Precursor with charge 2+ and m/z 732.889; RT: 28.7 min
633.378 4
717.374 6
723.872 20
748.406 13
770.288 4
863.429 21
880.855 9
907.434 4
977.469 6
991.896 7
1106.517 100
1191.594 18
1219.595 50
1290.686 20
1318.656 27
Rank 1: RLVYTN(deam)DGGEIVK
Chance of being right: 98%
Theoretical neutral mass: 1463.7620 Da | Explained intensity: 80% | Bonds covered: 7 of 12 | Neutral mass: 1463.763 Da
Peak annotations: 633.38: b5 | 717.37: y7 | 723.87: precursor-H2O^2 | 748.41: b6 | 863.43: b7 | 977.47: b9 | 1106.52: b10 | 1219.60: b11 | 1318.66: b12

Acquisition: The sample was prepared from Arabidopsis thaliana. Protein cleavage by trypsin. Measured on Q Exactive.